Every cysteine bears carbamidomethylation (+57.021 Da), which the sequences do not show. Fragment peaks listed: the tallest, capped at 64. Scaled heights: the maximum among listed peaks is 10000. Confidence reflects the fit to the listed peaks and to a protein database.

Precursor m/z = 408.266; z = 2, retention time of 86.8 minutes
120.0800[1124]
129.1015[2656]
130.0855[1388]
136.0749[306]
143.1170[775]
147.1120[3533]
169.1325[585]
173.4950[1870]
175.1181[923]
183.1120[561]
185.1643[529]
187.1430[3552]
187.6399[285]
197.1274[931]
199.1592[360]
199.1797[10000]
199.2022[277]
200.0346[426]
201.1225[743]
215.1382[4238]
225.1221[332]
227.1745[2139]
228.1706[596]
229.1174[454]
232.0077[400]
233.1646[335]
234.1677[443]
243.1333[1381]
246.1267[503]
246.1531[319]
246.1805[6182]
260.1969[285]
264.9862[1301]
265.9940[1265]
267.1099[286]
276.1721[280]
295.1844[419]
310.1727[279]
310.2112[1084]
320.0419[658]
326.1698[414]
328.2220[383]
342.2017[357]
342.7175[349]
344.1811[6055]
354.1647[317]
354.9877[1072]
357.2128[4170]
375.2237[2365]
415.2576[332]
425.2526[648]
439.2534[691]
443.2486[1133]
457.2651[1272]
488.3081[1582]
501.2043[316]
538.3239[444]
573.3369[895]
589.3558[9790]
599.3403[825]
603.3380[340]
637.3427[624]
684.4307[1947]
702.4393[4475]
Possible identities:
1. ILTIEVK | 90%
PTMs: none | Chemical formula: C38H70N8O11 | Theoretical neutral mass: 814.5164 Da | Explained intensity: 78% | Bond coverage: 6 of 6 | Observed mass: 814.517 Da | Order taken from the database: none
Peak annotations:
- a2, 199.18
- y5, 589.36
- y2, 246.18
- internal TIE, 344.18
- y6, 702.44
- internal LT, 215.14
- y3-H2O, 357.21
- internal LT-CO, 187.14
- y1, 147.11
- y1-H2O, 129.10
- y3, 375.22
- b2, 227.17
- y6-H2O, 684.43
- y4, 488.31
- y1-NH3, 130.09
- internal IE, 243.13
- internal LTIE, 457.27
- internal TIEV, 443.25
- b3-H2O, 310.21
- internal LT-H2O, 197.13
- internal EV-CO, 201.12
- y2-H2O, 228.17
- internal EV, 229.12
- y5²⁺, 295.18
- internal TIE-H2O, 326.17
- b3, 328.22
- internal IEV, 342.20
- y6-H2O²⁺, 342.72
- internal IE-H2O, 225.12

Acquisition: Sample organism: Mus musculus. The protease used was trypsin. The instrument was Orbitrap Fusion Lumos, and the fragmentation method was HCD.